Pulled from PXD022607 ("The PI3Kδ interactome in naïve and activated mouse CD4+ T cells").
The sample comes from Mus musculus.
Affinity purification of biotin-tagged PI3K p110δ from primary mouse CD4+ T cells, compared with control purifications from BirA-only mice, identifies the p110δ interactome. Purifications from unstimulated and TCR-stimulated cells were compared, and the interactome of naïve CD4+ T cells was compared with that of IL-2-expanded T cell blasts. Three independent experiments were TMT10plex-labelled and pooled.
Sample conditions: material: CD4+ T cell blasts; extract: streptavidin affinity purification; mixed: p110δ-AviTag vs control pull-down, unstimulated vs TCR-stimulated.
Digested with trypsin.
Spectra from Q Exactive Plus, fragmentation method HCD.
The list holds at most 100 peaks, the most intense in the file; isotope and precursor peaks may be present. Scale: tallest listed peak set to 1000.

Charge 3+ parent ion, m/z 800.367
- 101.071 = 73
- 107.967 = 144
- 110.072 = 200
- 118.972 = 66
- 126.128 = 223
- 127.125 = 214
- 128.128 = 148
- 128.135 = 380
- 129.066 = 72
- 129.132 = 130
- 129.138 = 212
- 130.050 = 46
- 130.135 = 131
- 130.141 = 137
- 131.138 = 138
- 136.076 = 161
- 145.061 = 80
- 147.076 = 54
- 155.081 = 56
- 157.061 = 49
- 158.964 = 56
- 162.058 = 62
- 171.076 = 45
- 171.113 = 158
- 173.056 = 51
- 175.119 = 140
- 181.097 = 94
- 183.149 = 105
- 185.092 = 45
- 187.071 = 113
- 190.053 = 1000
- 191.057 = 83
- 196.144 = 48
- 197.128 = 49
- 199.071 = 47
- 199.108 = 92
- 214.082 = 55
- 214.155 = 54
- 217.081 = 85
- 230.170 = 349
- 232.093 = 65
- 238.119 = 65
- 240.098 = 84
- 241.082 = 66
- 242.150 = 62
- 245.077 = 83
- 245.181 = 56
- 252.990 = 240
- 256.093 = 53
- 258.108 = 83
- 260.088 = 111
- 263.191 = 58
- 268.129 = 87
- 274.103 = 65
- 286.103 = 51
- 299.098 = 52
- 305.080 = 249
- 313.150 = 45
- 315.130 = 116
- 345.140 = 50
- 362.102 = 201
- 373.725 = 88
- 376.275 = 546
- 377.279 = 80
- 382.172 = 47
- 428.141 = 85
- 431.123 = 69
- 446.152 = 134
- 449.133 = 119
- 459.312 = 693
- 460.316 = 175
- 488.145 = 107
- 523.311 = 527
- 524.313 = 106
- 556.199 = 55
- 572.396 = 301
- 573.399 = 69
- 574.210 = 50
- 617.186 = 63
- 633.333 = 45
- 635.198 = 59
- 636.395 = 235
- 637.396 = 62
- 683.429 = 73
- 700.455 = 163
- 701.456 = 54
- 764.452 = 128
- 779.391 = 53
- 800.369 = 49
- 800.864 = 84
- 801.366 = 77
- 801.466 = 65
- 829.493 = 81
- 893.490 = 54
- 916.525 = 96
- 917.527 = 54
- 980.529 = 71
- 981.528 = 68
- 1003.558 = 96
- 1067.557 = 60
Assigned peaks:
376.275: y1
523.311: y2
636.395: y3
764.452: y4
893.490: y5
980.529: y6
1067.557: y7
633.333: y9^2+
190.053: b1
305.080: b2
362.102: b3
449.133: b4
635.198: b6
459.312: y2-CH4SO
572.396: y3-CH4SO
700.455: y4-CH4SO
829.493: y5-CH4SO
916.525: y6-CH4SO
1003.558: y7-CH4SO
241.082: b2-CH4SO
431.123: b4-H2O
488.145: b5-H2O
617.186: b6-H2O
162.058: a1
800.369: prec^3+
256.093: int SGE-H2O
260.088: int DGS
274.103: int SGE
313.150: int GGPT
315.130: int GEQ
345.140: int SEQ
101.071: Q immonium
230.170: whole tag
126.128: reporter
127.125: reporter
128.128: reporter
128.135: reporter
129.132: reporter
129.138: reporter
130.135: reporter
130.141: reporter
131.138: reporter
191.057: b1 isotope
377.279: y1 isotope
460.316: y2-CH4SO isotope
524.313: y2 isotope
573.399: y3-CH4SO isotope
637.396: y3 isotope
701.456: y4-CH4SO isotope
917.527: y6-CH4SO isotope
981.528: y6 isotope
Best hit: (+42.01)-M(+15.99)DGSGEQLGSGGPTSSEQIM(+15.99)K(+229.16) (99%)
Molecular formula: C93[13C]4H160N25[15N]O40S2; Intensity explained: 68%; Measured neutral mass: 2398.079 Da; Order taken from the database: G5-E6, Q7-G12, P13-T14